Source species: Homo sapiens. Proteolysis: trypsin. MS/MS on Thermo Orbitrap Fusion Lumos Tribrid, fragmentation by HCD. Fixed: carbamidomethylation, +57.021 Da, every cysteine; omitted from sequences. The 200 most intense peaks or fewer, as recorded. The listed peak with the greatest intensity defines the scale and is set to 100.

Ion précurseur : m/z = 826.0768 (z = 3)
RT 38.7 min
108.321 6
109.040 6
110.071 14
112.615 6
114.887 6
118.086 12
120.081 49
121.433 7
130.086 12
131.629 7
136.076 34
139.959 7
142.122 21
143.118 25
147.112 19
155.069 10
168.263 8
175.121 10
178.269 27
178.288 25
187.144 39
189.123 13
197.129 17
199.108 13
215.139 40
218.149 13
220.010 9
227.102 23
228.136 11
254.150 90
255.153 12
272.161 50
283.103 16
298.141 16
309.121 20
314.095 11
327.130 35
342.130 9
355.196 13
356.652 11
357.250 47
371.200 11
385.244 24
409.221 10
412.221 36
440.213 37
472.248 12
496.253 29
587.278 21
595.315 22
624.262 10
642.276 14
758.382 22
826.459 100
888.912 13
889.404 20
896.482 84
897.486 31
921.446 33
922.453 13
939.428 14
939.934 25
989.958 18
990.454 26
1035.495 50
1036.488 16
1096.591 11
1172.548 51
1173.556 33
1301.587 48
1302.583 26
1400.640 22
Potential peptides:
- ITGIITTGSTMVEHNYYVSAYR 99%
PTMs: none
Error: -0.7 ppm
Intensity explained: 49%
Cleavages seen: 16 of 21
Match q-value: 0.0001
Taxon: Homo sapiens
Observed mass: 2475.209 Da
Ions assigned: 110.071 Imm-H; 136.076 Imm-Y; 175.121 y1; 187.144 a2; 197.129 b2-18; 215.139 b2; 254.150 b3-18; 255.153 b3-18 M+1; 272.161 b3; 357.250 a4; 385.244 b4; 409.221 y3; 496.253 y4; 595.315 y5; 758.382 y6; 888.912 y15^2; 921.446 y7; 922.453 y7 M+1; 939.428 y16^2; 939.934 y16^2 M+1; 989.958 y17^2; 990.454 y17^2 M+1; 1035.495 y8; 1172.548 y9; 1173.556 y9 M+1; 1301.587 y10; 1302.583 y10 M+1; 1400.640 y11